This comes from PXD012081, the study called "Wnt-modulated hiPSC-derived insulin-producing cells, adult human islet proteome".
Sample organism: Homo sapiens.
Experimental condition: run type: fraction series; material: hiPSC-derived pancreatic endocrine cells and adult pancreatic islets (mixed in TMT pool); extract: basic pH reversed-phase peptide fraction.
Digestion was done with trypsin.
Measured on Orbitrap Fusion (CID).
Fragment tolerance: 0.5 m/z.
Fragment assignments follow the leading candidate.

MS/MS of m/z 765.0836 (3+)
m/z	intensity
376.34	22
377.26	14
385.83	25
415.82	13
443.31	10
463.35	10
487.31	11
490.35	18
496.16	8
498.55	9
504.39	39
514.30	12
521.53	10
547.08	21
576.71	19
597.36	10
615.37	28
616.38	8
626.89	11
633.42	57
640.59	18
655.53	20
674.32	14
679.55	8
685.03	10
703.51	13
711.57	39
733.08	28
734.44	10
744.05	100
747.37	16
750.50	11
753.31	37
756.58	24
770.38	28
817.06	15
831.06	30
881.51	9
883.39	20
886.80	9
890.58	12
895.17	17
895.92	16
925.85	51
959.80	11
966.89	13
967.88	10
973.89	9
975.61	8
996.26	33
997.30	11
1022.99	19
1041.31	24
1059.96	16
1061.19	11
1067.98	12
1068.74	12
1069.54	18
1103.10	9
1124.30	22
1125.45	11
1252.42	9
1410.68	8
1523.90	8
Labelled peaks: y1 +K(+229.16) 376.34; y2 +Q 504.39; y3 +E 633.42; y4 +H 770.38; y4^2 385.83; y5 +L 883.39; y7^2 +GT 521.53; y10^2 +AQQ 685.03; y13^2 +TFY 890.58; y14^2 +A 925.85; y15^2 +V 975.61; b2 +(+229.16)-NV 443.31; b3 +A 514.30; b4 +T 615.37; b7 +FYA 996.26; b9^2 +QQ 626.89; b10^2 +G 655.53; b11 +T 1410.68; b12 +L 1523.90; b14^2 +HE 895.92; b15^2 +Q 959.80; y2-NH3 487.31; b3-H2O 496.16; b4-H2O 597.36; a5 734.44; b12-H2O^2 or y4-NH3 753.31; b13^2 or y12-H2O^2 831.06; b4 isotope 616.38; b7 isotope 997.30
Top candidate: (+229.16)-NVATFYAQQGTLHEQK(+229.16) [99%]
Modifications: a TMT 6/10/11-plex tag on the N-terminus and a TMT 6/10/11-plex tag on K16
Chemical formula: C97[13C]8H163N25[15N]2O30
Mass error: +0.9 ppm
Backbone bonds with an ion: 13 of 15
Source protein: NEDD4-binding protein 2 (N4BP2, Q86UW6)
Residues: 1650-1665
Organism: Homo sapiens
Order taken from the database: F5-Y6